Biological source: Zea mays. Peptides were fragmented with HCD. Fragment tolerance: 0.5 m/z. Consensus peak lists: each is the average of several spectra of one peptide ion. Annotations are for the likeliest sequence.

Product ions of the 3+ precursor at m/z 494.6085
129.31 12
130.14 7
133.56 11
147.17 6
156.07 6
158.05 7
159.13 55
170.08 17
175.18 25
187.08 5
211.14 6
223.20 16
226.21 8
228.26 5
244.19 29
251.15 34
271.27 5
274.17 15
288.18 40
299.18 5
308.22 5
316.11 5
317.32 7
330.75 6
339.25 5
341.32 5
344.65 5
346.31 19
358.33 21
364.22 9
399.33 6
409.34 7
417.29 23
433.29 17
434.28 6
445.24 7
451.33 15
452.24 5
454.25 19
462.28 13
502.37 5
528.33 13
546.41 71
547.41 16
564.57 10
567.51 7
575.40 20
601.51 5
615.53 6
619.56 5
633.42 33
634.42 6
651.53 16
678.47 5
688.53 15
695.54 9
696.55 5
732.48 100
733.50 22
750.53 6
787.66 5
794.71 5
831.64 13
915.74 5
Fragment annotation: {"175.18": "y1", "288.18": "y2", "417.29": "y3", "546.41": "y4", "732.48": "y5", "831.64": "y6", "251.15": "b2", "364.22": "b3", "451.33": "b4", "226.21": "b4++", "564.57": "b5", "651.53": "b6", "750.53": "b7", "271.27": "y2-NH3", "399.33": "y3-H2O", "528.33": "y4-H2O", "346.31": "b3-H2O", "433.29": "b4-H2O", "633.42": "b6-H2O", "223.20": "a2", "159.13": "imm W", "434.28": "b4-H2O 13C", "452.24": "b4 13C", "547.41": "y4 13C", "634.42": "b6-H2O 13C", "733.50": "y5 13C"}
Hits:
1) HLLSLSVWEELR: almost certain
Chemical formula: C68H108N18O19
Theoretical neutral mass: 1480.8038 Da
Intensity explained: 64%
Bond coverage: 10 of 11